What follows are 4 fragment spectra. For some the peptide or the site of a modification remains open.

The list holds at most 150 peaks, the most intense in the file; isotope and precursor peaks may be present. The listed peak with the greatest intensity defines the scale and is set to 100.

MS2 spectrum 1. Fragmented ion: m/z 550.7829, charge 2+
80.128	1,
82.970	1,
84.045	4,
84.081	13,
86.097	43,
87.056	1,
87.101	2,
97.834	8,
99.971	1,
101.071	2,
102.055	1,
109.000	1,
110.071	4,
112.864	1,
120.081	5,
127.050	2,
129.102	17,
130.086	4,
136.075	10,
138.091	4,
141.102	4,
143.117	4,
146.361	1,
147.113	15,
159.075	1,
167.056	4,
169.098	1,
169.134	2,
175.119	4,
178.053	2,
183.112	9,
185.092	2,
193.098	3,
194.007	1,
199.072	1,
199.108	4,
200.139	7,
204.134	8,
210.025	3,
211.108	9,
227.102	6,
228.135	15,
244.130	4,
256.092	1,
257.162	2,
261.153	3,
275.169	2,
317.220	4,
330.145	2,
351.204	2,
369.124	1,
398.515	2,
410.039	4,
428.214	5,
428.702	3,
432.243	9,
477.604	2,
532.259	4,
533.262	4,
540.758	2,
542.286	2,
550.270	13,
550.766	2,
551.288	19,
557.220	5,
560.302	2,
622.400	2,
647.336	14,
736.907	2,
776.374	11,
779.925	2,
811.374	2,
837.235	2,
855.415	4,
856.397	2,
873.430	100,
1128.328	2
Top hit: LNPESQN(+0.98)GIK (99%)
Molecular formula: C46H77N13O18
Calculated mass: 1099.5510 Da
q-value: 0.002
Peaks accounted for: y1 147.11, y3 317.22, y4 432.24, y5 560.30, y6 647.34, y7 776.37, y8 873.43, b2 228.14, y1-H2O 129.10, y1-NH3 130.09, y8-H2O 855.42, y8-NH3 856.40, y8-H2O^2+ 428.21, y8-NH3^2+ 428.70, b2-NH3 211.11, a2 200.14, internal PE-CO 199.11, internal PE 227.10, internal PESQN(+0.98) 557.22, immonium E-H2O 84.05, immonium K-NH3 84.08, immonium L/I 86.10, immonium N 87.06, immonium Q 101.07, immonium E 102.06, immonium L/I M+1 87.10

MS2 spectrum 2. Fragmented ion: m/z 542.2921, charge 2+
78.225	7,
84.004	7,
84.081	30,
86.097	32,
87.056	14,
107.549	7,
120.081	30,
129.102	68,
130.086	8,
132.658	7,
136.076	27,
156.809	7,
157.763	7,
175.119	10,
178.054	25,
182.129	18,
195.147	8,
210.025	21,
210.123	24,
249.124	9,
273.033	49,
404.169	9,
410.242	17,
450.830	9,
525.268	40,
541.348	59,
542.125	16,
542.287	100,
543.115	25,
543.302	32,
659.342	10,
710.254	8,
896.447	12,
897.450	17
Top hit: KGQKYETTK at M+1 (40%) or KGQ(+0.98)KYETTK (5%)
Peaks accounted for, assuming the first: y7 897.45, y1-H2O 129.10, y1-NH3 130.09, immonium K-NH3 84.08, immonium Y 136.08

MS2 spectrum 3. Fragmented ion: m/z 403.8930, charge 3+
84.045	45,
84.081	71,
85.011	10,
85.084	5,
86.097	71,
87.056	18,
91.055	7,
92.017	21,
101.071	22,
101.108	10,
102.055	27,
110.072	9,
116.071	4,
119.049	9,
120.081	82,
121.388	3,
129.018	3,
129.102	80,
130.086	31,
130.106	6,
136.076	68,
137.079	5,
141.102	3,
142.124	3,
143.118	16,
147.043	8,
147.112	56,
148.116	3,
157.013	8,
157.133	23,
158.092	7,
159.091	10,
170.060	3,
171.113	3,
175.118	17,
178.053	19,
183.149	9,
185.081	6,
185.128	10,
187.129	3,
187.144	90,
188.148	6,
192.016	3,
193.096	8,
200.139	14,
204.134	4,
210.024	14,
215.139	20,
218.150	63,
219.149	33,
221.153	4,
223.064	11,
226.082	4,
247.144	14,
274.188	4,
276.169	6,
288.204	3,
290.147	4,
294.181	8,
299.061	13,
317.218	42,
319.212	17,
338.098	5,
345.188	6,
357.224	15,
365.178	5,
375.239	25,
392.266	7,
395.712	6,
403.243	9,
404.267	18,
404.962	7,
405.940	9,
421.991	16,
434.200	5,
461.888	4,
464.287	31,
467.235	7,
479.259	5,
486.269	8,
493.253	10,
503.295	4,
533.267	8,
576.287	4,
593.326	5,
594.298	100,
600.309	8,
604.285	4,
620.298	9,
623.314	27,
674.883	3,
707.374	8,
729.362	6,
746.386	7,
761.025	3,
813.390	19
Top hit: KFVQNEFVAK (99%)
Molecular formula: C57H88N14O15
Calculated mass: 1208.6554 Da
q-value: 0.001
Taxon: Flavobacterium johnsoniae
Specificity: one end was not made by the enzyme
Peaks accounted for: y1 147.11, y2 218.15, y3 317.22, y4 464.29, y5 593.33, y6 707.37, b2 276.17, b3 375.24, b4 503.30, b6 746.39, y1-H2O 129.10, y1-NH3 130.09, y2-H2O 200.14, y6-H2O^2+ 345.19, b3-H2O 357.22, b4-NH3 486.27, b5-NH3 600.31, b6-NH3 729.36, b6-NH3^2+ 365.18, a1 101.11, immonium E-H2O 84.05, immonium K-NH3 84.08, immonium N 87.06, immonium Q 101.07, immonium E 102.06, immonium F 120.08, immonium K-NH3 M+1 85.08, y1-H2O M+1 130.11, y1 M+1 148.12

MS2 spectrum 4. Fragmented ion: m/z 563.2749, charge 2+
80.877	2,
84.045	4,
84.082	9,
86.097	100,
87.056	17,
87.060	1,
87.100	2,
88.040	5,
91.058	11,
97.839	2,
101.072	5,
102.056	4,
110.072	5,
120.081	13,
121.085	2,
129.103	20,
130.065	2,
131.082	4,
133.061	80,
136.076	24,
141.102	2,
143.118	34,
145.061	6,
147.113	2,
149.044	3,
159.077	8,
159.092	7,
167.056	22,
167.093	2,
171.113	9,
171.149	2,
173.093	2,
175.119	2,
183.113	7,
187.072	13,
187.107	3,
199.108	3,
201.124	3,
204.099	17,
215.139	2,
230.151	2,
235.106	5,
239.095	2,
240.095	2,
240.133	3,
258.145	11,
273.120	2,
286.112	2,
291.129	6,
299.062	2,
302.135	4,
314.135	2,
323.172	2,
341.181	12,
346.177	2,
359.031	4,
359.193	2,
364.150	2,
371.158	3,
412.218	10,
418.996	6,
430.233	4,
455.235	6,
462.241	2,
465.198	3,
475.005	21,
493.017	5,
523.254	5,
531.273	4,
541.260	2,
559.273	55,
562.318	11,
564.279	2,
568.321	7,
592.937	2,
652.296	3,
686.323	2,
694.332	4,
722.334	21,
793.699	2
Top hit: (+57.02)-ISTAEYLSAN (90%)
Molecular formula: C48H76N12O19
Calculated mass: 1124.5350 Da
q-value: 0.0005
Taxon: Flavobacterium johnsoniae
Peaks accounted for: y1 133.06, y2 204.10, y3 291.13, b1 171.11, b2 258.15, b3 359.19, b4 430.23, b5 559.27, b6 722.33, y2-NH3 187.07, y3-H2O 273.12, b2-H2O 240.13, b3-H2O 341.18, b4-H2O 412.22, b5-H2O 541.26, a1 143.12, a2 230.15, internal SA-CO 131.08, internal SA 159.08, internal TA 173.09, internal LS-H2O 183.11, internal LS 201.12, internal TAE 302.14, internal AEY 364.15, internal TAEY 465.20, immonium E-H2O 84.05, immonium L/I 86.10, immonium N 87.06, immonium E 102.06, immonium Y 136.08, immonium L/I M+1 87.10

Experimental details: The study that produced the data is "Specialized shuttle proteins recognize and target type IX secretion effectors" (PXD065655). Organism(s): Flavobacterium johnsoniae. The study asks which PorP/SprF-like shuttle proteins recognize Type B C-terminal domains (CTDs) of type IX secretion substrates in Flavobacterium johnsoniae. Strains producing sfGFP fused to various CTDs, or periplasmic sfGFP as a control, were cross-linked and anti-GFP pull-downs were analysed by label-free quantitative proteomics, with three biological replicates each injected three times. The protease here was trypsin. Analysis was carried out on Q Exactive Plus. The software merged each recognised isotope cluster into one peak at charge 1.